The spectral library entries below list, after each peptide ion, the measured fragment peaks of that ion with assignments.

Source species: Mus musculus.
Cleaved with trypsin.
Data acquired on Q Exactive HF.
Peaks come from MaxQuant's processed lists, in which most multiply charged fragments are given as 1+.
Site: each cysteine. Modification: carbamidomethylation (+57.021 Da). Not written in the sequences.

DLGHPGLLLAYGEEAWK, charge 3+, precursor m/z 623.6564
[132.080,12%]
[136.076,93%] (imm. Y)
[141.065,12%]
[147.112,12%] (y1)
[149.044,14%]
[159.091,20%] (imm. W)
[159.112,11%]
[167.055,26%]
[176.019,12%]
[178.053,53%]
[183.149,21%]
[187.071,28%] (int(GE))
[187.087,15%]
[201.123,15%] (a2)
[207.112,19%]
[210.025,40%]
[221.083,45%]
[225.043,73%]
[227.022,14%]
[239.094,96%]
[268.165,10%] (int(PGL))
[295.103,51%]
[299.061,54%]
[313.113,14%]
[333.188,34%] (y2)
[369.122,22%]
[395.204,15%] (a4)
[404.227,15%] (y3)
[423.197,47%] (b4)
[549.273,11%]
[577.276,11%] (b6)
[662.355,26%]
[690.355,49%] (b7)
[719.336,86%] (y6)
[775.449,12%] (a8)
[803.440,100%] (b8)
[882.397,46%] (y7)
[916.525,38%] (b9)
[953.437,32%] (y8)
[987.562,19%] (b10)
Confidence: 99%

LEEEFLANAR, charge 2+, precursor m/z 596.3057
[84.044,16%] (imm. E-H2O)
[84.081,13%]
[85.010,17%]
[86.096,100%] (imm. L/I)
[92.016,22%]
[102.055,21%] (imm. E)
[110.071,27%]
[120.081,42%] (imm. F)
[129.102,14%]
[136.075,27%]
[147.112,13%]
[160.042,14%]
[173.128,28%]
[175.118,22%] (y1)
[176.020,12%]
[178.053,93%]
[179.037,12%]
[201.123,12%]
[203.102,28%]
[207.112,44%]
[208.009,50%]
[210.007,10%]
[210.025,69%]
[211.009,11%]
[215.139,54%] (a2)
[231.097,26%]
[235.107,11%]
[243.133,33%] (b2)
[285.008,16%]
[287.005,17%]
[288.202,10%]
[299.059,13%]
[356.070,11%]
[357.066,32%]
[431.235,24%] (y4)
[544.318,22%] (y5)
[691.387,29%] (y6)
[820.430,14%] (y7)
[828.455,18%]
[949.474,14%] (y8)
Confidence: 99%

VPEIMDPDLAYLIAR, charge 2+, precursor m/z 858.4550
[120.080,15%]
[136.075,18%] (imm. Y)
[159.091,6%]
[169.133,11%] (a2)
[175.119,5%] (y1)
[178.052,3%]
[182.080,2%]
[197.128,13%] (b2)
[199.107,10%] (int(PE-CO))
[213.087,2%] (int(DP))
[215.138,3%] (int(EI-CO))
[227.102,39%] (int(PE))
[233.164,3%]
[243.134,4%] (int(EI))
[274.121,3%]
[295.165,3%]
[308.160,2%] (b3-H2O)
[308.195,2%]
[312.190,2%]
[326.170,28%] (b3)
[335.139,5%]
[340.186,23%] (int(PEI))
[411.259,8%] (a4)
[439.253,7%] (b4)
[471.226,2%] (int(PEIM))
[472.325,2%] (y4)
[536.310,3%]
[560.270,2%] (int(PDLAY))
[586.251,10%] (int(PEIMD))
[635.388,5%] (y5)
[685.318,4%] (b6)
[706.423,5%] (y6)
[819.505,22%] (y7)
[878.432,3%]
[934.531,3%] (y8)
[1031.584,100%] (y9)
[1146.609,17%] (y10)
[1277.657,23%] (y11)
[1390.741,10%] (y12)
[1519.767,3%] (y13)
Confidence: 99%